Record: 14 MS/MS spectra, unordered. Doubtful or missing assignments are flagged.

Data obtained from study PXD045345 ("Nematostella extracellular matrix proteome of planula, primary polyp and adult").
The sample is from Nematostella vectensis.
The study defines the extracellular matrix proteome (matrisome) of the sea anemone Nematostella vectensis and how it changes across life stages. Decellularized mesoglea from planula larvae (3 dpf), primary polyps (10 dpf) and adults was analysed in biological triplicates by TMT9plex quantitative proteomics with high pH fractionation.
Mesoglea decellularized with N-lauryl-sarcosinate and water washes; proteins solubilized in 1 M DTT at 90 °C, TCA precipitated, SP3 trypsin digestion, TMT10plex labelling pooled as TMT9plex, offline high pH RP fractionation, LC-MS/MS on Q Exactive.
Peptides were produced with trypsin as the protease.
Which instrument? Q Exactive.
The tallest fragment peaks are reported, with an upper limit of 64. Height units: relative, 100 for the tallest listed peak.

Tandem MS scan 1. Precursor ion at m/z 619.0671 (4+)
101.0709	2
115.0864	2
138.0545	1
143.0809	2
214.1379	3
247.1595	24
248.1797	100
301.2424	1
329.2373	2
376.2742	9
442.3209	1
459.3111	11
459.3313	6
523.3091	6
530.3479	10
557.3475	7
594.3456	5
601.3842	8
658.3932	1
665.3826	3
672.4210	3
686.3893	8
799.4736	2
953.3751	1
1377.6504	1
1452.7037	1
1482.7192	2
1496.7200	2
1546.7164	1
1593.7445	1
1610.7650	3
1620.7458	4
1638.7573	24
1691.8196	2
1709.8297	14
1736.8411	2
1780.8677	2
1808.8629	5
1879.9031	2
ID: none found

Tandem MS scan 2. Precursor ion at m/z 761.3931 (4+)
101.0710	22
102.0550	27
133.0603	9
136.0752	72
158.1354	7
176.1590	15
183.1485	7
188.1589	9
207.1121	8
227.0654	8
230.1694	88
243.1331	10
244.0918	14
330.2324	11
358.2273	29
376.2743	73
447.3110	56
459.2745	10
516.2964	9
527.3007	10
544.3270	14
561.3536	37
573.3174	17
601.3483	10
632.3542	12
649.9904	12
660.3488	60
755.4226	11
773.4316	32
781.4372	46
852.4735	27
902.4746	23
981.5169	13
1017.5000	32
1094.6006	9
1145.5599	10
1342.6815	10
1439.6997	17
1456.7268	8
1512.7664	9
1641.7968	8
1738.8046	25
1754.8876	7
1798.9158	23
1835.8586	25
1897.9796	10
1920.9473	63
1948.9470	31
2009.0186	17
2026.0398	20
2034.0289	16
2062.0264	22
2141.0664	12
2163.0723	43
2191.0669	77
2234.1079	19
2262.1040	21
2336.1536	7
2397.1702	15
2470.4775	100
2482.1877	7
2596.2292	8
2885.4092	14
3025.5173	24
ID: not identified

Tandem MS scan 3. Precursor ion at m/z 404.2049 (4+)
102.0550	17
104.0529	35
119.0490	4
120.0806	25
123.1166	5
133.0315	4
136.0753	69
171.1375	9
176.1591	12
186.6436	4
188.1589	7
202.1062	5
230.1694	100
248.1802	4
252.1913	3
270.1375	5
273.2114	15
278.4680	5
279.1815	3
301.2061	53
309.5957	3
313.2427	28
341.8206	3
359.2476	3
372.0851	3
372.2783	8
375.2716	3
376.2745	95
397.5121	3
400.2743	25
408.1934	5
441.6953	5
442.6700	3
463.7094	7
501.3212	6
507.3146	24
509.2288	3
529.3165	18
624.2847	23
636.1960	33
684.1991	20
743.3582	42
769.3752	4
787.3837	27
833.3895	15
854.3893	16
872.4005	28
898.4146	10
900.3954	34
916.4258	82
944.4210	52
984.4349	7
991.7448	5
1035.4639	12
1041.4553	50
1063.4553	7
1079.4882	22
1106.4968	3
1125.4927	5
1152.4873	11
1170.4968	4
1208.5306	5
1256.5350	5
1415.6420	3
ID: [TMT6plex]-AVETFEYMK[TMT6plex] plus a calcium ion in place of two protons (+37.947 Da), site not determined
Confidence in the match: 0.90
Also possible: none
Peak identities: 376.27 y(1)+, 507.31 y(2)+, 984.43 y(5)+, 301.21 b(1)+, 400.27 b(2)+, 529.32 b(3)+, 944.42 b(6)+, 359.25 y(1)-NH3+, 273.21 a(1)+, 372.28 a(2)+, 501.32 a(3)+, 916.43 a(6)+, 102.06 Imm-E, 104.05 Imm-M, 120.08 Imm-F, 136.08 Imm-Y, 230.17 whole tag

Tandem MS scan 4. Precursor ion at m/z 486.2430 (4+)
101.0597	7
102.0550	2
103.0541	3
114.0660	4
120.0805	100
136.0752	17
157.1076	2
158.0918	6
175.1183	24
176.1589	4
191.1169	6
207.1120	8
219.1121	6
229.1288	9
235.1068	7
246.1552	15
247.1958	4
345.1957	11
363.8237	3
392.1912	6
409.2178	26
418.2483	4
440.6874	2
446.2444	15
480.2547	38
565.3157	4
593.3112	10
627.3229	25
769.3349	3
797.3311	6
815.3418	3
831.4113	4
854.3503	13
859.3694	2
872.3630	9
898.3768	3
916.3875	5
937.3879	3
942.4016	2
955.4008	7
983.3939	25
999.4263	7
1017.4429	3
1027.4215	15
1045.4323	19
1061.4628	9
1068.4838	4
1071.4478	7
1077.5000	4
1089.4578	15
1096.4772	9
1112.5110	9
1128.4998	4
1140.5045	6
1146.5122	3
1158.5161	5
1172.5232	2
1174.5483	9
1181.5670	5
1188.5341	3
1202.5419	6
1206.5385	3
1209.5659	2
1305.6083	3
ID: [TMT6plex]-DTFVETELIFAYAR, carrying a calcium ion in place of two protons (+37.947 Da) at an undetermined site
Confidence in the match: 0.90
Also possible: none
Peak identities: 175.12 y(1)+, 246.16 y(2)+, 409.22 y(3)+, 480.25 y(4)+, 627.32 y(5)+, 345.20 b(1)+, 446.24 b(2)+, 593.31 b(3)+, 859.37 b(5)+, 1089.46 b(7)+, 1202.54 b(8)+, 157.11 y(1)-H2O+, 158.09 y(1)-NH3+, 229.13 y(2)-NH3+, 392.19 y(3)-NH3+, 942.40 b(6)-H2O+, 1071.45 b(7)-H2O+, 418.25 a(2)+, 565.32 a(3)+, 1061.46 a(7)+, 1174.55 a(8)+, 191.12 internal FA-CO, 207.11 internal AY-CO, 219.11 internal FA, 235.11 internal AY, 102.06 Imm-E, 120.08 Imm-F, 136.08 Imm-Y

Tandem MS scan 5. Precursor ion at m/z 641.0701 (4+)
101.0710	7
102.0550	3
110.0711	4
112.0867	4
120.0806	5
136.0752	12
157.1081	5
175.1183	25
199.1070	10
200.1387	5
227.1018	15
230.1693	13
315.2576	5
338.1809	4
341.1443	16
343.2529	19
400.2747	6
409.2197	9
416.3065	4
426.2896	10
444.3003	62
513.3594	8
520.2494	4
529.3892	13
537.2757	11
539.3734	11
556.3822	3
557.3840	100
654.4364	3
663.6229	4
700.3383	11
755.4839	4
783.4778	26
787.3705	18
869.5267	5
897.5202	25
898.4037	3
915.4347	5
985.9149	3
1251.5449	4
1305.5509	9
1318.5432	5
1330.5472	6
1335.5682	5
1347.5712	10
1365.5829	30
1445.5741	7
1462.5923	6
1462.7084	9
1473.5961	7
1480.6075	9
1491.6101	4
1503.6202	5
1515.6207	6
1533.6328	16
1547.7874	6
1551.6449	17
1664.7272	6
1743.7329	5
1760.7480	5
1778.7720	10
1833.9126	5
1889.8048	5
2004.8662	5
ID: no confident match

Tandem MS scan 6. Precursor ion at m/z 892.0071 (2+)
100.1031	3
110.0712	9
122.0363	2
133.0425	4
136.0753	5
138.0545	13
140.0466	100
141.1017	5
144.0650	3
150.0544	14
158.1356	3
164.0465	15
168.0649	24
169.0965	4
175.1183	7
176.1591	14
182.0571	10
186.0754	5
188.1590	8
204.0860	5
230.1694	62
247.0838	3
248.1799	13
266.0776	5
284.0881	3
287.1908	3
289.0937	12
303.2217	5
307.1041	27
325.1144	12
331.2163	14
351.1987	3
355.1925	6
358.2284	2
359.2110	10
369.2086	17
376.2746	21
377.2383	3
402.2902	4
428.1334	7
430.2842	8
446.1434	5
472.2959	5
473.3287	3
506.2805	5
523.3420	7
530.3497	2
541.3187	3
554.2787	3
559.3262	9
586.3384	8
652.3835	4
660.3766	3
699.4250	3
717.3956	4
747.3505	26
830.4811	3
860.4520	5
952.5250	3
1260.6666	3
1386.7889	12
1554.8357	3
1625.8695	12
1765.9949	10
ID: [TMT6plex]-TVETGISNVEFK[TMT6plex] via the M+1 peak
Confidence in the match: 0.90
Also possible: none
Modifications: a TMT 6/10/11-plex tag on the N-terminus and a TMT 6/10/11-plex tag on K12
Bond coverage: 9 of 11
Stretches of unproven order: S7-V9
Peak identities: 376.27 y(1)+, 523.34 y(2)+, 652.38 y(3)+, 952.53 y(6)+, 331.22 b(1)+, 430.28 b(2)+, 559.33 b(3)+, 660.38 b(4)+, 717.40 b(5)+, 830.48 b(6)+, 541.32 b(3)-H2O+, 303.22 a(1)+, 402.29 a(2)+, 230.17 whole tag

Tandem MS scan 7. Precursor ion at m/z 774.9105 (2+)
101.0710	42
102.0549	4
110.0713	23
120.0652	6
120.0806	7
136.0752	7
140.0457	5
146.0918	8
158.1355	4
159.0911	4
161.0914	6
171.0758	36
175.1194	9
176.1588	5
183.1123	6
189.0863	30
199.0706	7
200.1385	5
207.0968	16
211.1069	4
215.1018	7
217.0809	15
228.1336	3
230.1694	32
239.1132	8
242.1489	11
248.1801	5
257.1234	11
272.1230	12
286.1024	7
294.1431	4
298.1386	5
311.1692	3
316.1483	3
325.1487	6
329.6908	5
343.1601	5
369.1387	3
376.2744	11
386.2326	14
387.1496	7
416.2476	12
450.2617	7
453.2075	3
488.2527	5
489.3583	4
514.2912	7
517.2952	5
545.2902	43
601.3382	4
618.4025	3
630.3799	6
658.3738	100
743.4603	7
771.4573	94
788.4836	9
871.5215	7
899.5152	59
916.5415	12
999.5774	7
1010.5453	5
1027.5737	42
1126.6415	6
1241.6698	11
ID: [TMT6plex]-WELLQQVDTST
Confidence in the match: 0.99
Also possible: none
Modifications: a TMT 6/10/11-plex tag on the N-terminus
Bond coverage: 10 of 10
Stretches of unproven order: none
Peak identities: 120.07 y(1)+, 207.10 y(2)+, 416.25 b(1)+, 545.29 b(2)+, 658.37 b(3)+, 771.46 b(4)+, 899.52 b(5)+, 1027.57 b(6)+, 1126.64 b(7)+, 1241.67 b(8)+, 102.05 y(1)-H2O+, 189.09 y(2)-H2O+, 1010.55 b(6)-NH3+, 517.30 a(2)+, 630.38 a(3)+, 743.46 a(4)+, 871.52 a(5)+, 999.58 a(6)+, 199.07 internal DT-H2O, 200.14 internal QV-CO, 215.10 internal VD, 217.08 internal DT, 228.13 internal QV, 242.15 internal LQ, 257.12 internal QQ, 298.14 internal VDT-H2O, 316.15 internal VDT, 343.16 internal QVD, 101.07 Imm-Q, 159.09 Imm-W, 230.17 whole tag

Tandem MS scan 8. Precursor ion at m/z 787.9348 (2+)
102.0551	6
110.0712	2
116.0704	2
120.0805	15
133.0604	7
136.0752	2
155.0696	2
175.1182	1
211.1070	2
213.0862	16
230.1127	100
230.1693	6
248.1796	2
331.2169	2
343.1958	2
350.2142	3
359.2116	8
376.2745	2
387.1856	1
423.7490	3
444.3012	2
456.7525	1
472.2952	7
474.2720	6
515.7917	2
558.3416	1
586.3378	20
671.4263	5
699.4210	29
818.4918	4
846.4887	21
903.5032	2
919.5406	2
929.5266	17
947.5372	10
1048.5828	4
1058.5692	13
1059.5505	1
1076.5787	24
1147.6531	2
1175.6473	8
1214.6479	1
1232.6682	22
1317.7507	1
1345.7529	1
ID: [TMT6plex]-EINLFTEVGLPN
Confidence in the match: 0.99
Also possible: none
Modifications: a TMT 6/10/11-plex tag on the N-terminus
Bond coverage: 11 of 11
Stretches of unproven order: none
Peak identities: 133.06 y(1)+, 230.11 y(2)+, 343.20 y(3)+, 359.21 b(1)+, 472.30 b(2)+, 586.34 b(3)+, 699.42 b(4)+, 846.49 b(5)+, 947.54 b(6)+, 1076.58 b(7)+, 1175.65 b(8)+, 1232.67 b(9)+, 1345.75 b(10)+, 213.09 y(2)-NH3+, 929.53 b(6)-H2O+, 1058.57 b(7)-H2O+, 1059.55 b(7)-NH3+, 1214.65 b(9)-H2O+, 331.22 a(1)+, 444.30 a(2)+, 558.34 a(3)+, 671.43 a(4)+, 818.49 a(5)+, 919.54 a(6)+, 1048.58 a(7)+, 1147.65 a(8)+, 1317.75 a(10)+, 387.19 internal TEVG, 102.06 Imm-E, 120.08 Imm-F, 230.17 whole tag

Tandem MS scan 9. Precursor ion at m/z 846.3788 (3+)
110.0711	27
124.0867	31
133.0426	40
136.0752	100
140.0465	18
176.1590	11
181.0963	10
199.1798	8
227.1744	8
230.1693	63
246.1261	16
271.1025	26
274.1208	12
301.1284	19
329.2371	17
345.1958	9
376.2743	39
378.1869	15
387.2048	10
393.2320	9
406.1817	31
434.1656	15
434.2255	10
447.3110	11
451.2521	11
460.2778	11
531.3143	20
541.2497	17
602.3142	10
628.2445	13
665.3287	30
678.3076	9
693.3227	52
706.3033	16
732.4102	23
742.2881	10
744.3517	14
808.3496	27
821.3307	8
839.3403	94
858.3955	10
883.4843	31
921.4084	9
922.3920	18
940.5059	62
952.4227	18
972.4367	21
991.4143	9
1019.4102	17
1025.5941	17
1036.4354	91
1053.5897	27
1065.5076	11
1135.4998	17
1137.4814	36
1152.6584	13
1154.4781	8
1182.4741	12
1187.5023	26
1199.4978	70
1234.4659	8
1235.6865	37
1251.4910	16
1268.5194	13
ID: [TMT6plex]-GM[Oxidation]C[Carbamidomethyl]VDNNYC[Carbamidomethyl]LLLPNGHYHD
Confidence in the match: 0.99
Also possible: none
Modifications: a TMT 6/10/11-plex tag on the N-terminus, oxidation on M2, carbamidomethylation on C3 and carbamidomethylation on C9
Bond coverage: 14 of 18
Stretches of unproven order: G1-M2, C9-L10, G15-H16, H18-D19
Peak identities: 271.10 y(2)+, 434.17 y(3)+, 628.24 y(5)+, 742.29 y(6)+, 839.34 y(7)+, 952.42 y(8)+, 1065.51 y(9)+, 972.44 y(16)++, 434.23 b(2)+, 693.32 b(4)+, 808.35 b(5)+, 922.39 b(6)+, 1036.44 b(7)+, 1199.50 b(8)+, 821.33 y(7)-H2O+, 744.35 b(5)-CH4SO+, 858.40 b(6)-CH4SO+, 1019.41 b(7)-NH3+, 1135.50 b(8)-CH4SO+, 1182.47 b(8)-NH3+, 665.33 a(4)+, 199.18 internal LL-CO, 227.17 internal LL, 246.13 internal C[Carbamidomethyl]L-CO, 274.12 internal C[Carbamidomethyl]L, 301.13 internal HY, 387.20 internal C[Carbamidomethyl]LL, 406.18 internal PNGH, 706.30 internal PNGHYH, 110.07 Imm-H, 133.04 Imm-C(cam), 136.08 Imm-Y, 230.17 whole tag

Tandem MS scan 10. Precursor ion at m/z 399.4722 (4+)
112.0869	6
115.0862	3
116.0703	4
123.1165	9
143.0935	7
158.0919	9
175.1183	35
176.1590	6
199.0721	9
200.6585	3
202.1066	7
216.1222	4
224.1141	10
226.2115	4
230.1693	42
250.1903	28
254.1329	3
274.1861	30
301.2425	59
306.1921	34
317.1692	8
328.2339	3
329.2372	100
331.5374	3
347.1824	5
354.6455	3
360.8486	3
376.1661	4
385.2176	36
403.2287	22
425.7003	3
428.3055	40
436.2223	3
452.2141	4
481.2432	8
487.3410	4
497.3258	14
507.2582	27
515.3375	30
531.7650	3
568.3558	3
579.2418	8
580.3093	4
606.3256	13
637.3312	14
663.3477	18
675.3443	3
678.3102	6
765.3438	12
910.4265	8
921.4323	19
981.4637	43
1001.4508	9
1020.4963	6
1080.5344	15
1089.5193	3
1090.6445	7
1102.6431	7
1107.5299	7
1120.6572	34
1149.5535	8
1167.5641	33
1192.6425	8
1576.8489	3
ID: [TMT6plex]-VVSVAVVVGDEVR plus a calcium ion in place of two protons (+37.947 Da), site not determined
Confidence in the match: 0.90
Also possible: none
Peak identities: 175.12 y(1)+, 274.19 y(2)+, 403.23 y(3)+, 910.43 y(8)+, 981.46 y(9)+, 1080.53 y(10)+, 1167.56 y(11)+, 329.24 b(1)+, 428.31 b(2)+, 515.34 b(3)+, 1192.64 b(10)+, 158.09 y(1)-NH3+, 385.22 y(3)-H2O+, 531.77 y(10)-H2O++, 1149.55 y(11)-H2O+, 497.33 b(3)-H2O+, 301.24 a(1)+, 487.34 a(3)+, 112.09 Imm-R-NH3, 230.17 whole tag

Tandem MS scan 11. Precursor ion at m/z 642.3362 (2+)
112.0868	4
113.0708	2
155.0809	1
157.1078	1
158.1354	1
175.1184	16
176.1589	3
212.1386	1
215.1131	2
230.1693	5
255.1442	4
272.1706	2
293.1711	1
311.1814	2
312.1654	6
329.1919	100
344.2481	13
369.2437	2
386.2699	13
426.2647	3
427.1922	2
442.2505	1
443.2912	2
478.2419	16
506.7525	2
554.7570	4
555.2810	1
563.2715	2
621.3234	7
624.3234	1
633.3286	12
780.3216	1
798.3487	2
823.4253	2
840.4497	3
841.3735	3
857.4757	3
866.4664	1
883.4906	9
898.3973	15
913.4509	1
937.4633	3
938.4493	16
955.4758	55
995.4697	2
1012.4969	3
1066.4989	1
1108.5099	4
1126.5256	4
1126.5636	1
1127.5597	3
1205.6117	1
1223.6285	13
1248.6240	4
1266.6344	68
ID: [TMT6plex]-RGP[Oxidation]P[Oxidation]GNDGPR
Confidence in the match: 0.70
Also possible: none
Peak identities: 175.12 y(1)+, 272.17 y(2)+, 329.19 y(3)+, 841.37 y(8)+, 898.40 y(9)+, 386.27 b(1)+, 443.29 b(2)+, 840.45 b(6)+, 955.48 b(7)+, 478.24 b(7)++, 1012.50 b(8)+, 506.75 b(8)++, 555.28 b(9)++, 157.11 y(1)-H2O+, 255.14 y(2)-NH3+, 311.18 y(3)-H2O+, 312.17 y(3)-NH3+, 427.19 y(4)-NH3+, 426.26 b(2)-NH3+, 823.43 b(6)-NH3+, 937.46 b(7)-H2O+, 938.45 b(7)-NH3+, 995.47 b(8)-NH3+, 633.33 prec-H2O++, 155.08 internal GP, 112.09 Imm-R-NH3, 230.17 whole tag

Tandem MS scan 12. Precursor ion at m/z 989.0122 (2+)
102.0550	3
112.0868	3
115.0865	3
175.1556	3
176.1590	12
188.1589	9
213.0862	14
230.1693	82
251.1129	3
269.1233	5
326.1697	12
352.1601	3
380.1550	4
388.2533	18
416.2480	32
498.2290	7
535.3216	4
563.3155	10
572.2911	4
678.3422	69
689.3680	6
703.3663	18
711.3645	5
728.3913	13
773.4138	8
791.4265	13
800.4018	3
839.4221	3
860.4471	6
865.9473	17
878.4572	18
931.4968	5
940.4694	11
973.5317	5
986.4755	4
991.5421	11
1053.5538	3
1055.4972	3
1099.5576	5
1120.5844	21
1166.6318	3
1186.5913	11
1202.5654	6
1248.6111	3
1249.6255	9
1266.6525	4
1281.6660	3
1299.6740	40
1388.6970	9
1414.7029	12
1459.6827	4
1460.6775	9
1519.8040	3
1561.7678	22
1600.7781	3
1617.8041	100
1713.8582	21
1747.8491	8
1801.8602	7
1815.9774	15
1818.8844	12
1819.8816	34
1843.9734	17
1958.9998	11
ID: [TMT6plex]-WFDLSLEERPDLID
Confidence in the match: 0.99
Also possible: none
Modifications: a TMT 6/10/11-plex tag on the N-terminus
Bond coverage: 12 of 13
Stretches of unproven order: P10-D11
Peak identities: 572.29 y(5)+, 728.39 y(6)+, 986.48 y(8)+, 1099.56 y(9)+, 1186.59 y(10)+, 1299.67 y(11)+, 1414.70 y(12)+, 1561.77 y(13)+, 416.25 b(1)+, 563.32 b(2)+, 678.34 b(3)+, 791.43 b(4)+, 878.46 b(5)+, 991.54 b(6)+, 1120.58 b(7)+, 1249.63 b(8)+, 703.37 b(9)++, 1617.80 b(11)+, 865.95 b(12)++, 1843.97 b(13)+, 711.36 y(6)-NH3+, 839.42 y(7)-H2O+, 1281.67 y(11)-H2O+, 773.41 b(4)-H2O+, 860.45 b(5)-H2O+, 973.53 b(6)-H2O+, 1388.70 b(9)-NH3+, 1600.78 b(11)-NH3+, 800.40 b(11)-H2O++, 1713.86 b(12)-NH3+, 388.25 a(1)+, 535.32 a(2)+, 1815.98 a(13)+, 213.09 internal PD, 326.17 internal PDL, 498.23 internal ERPD, 102.06 Imm-E, 112.09 Imm-R-NH3, 230.17 whole tag

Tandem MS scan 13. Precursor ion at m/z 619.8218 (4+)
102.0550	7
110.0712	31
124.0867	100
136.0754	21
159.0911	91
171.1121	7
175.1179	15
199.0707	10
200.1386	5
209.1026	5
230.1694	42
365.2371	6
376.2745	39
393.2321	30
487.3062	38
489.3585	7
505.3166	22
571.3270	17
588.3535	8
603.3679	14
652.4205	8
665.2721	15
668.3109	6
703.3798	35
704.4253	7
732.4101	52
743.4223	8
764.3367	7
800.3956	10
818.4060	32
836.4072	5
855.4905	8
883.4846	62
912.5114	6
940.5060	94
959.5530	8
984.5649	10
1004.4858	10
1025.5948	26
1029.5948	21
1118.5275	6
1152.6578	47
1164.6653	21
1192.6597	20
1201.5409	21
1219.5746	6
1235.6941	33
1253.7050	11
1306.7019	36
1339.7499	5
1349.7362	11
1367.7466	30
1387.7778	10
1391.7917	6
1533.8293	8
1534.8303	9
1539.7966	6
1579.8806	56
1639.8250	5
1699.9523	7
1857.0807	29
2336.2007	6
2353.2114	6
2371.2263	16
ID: [TMT6plex]-LREDIQAHNINIYPMM[Oxidation]DR via the M+2 peak
Confidence in the match: 0.20
Also possible: [TMT6plex]-LREDIQAHNINIYPM[Oxidation]MDR via the M+2 peak, probability 0.15
Too few site-determining ions to place the modification firmly.
Peak identities for the leading candidate: 175.12 y(1)+, 665.27 y(5)+, 743.42 b(4)+, 984.56 b(6)+, 1192.66 b(8)+, 1306.70 b(9)+, 1533.83 b(11)+, 764.34 y(6)-CH4SO+, 1164.67 a(8)+, 102.06 Imm-E, 110.07 Imm-H, 136.08 Imm-Y, 230.17 whole tag, 1534.83 b(11)+ M+1

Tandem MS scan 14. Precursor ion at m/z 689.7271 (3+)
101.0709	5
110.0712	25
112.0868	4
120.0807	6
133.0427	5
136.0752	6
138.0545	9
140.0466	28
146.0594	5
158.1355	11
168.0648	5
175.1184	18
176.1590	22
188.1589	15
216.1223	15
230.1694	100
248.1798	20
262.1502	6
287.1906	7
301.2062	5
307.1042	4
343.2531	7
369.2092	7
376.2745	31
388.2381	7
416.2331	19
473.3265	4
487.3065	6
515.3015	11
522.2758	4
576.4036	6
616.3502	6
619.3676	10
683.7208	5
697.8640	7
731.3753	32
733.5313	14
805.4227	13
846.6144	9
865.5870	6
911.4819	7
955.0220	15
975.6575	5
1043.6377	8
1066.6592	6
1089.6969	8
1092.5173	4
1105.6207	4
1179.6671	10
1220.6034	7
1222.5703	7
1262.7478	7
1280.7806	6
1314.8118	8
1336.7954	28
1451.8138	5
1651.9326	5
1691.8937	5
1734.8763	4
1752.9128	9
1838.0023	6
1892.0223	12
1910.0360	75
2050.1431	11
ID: [TMT6plex]-GEVTDGW[Trp->Kynurenin]NEIK[TMT6plex]K[TMT6plex]
Confidence in the match: 0.90
Also possible: none
Modifications: a TMT 6/10/11-plex tag on the N-terminus, oxidation to kynurenine on W7, a TMT 6/10/11-plex tag on K11 and a TMT 6/10/11-plex tag on K12
Bond coverage: 10 of 11
Stretches of unproven order: G6-W7
Peak identities: 376.27 y(1)+, 733.53 y(2)+, 846.61 y(3)+, 975.66 y(4)+, 1089.70 y(5)+, 1336.80 y(7)+, 1451.81 y(8)+, 1651.93 y(10)+, 287.19 b(1)+, 416.23 b(2)+, 515.30 b(3)+, 616.35 b(4)+, 731.38 b(5)+, 1092.52 b(8)+, 1691.89 b(11)+, 1262.75 y(6)-NH3+, 388.24 a(2)+, 487.31 a(3)+, 683.72 prec-H2O+++, 230.17 whole tag